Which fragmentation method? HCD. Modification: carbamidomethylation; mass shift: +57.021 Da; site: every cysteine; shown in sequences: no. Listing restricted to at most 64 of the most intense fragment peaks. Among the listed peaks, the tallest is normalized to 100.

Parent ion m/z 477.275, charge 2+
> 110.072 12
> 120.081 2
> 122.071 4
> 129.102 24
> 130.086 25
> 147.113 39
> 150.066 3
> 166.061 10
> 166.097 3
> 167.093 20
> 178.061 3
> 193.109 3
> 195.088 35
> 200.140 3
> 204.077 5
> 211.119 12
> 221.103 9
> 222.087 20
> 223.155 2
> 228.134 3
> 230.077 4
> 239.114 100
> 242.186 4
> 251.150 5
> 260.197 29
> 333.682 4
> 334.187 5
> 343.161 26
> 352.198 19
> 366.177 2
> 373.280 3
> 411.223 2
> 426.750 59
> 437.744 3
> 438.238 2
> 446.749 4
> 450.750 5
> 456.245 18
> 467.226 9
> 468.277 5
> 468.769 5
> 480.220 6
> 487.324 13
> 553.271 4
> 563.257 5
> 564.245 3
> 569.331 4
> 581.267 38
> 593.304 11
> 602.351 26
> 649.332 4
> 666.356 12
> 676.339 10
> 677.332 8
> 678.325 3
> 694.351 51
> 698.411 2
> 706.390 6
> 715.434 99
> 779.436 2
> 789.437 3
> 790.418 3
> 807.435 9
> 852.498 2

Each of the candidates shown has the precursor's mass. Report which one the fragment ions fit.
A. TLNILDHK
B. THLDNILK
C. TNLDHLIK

The peptide is THLDNILK (B). How many b and y ions match? 4 for A, 14 for B and 8 for C.

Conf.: near certain
Marked peaks:
- y1, 147.113
- y2, 260.197
- y3, 373.280
- y4, 487.324
- y5, 602.351
- y6, 715.434
- y7, 852.498
- y7²⁺, 426.750
- b2, 239.114
- b3, 352.198
- b4, 467.226
- b5, 581.267
- b6, 694.351
- b7, 807.435
- y1-H2O, 129.102
- y1-NH3, 130.086
- y2-H2O, 242.186
- y6-NH3, 698.411
- b2-H2O, 221.103
- b3-H2O, 334.187
- b5-H2O, 563.257
- b5-NH3, 564.245
- b6-H2O, 676.339
- a2, 211.119
- a5, 553.271
- a6, 666.356
- a7, 779.436
- internal NI-CO, 200.140
- internal HL-CO, 223.155
- internal NI, 228.134
- internal DN, 230.077
- internal HL, 251.150
- internal LDN, 343.161
- internal HLD, 366.177
- internal LDNI, 456.245
- internal HLDN, 480.220
- H immonium, 110.072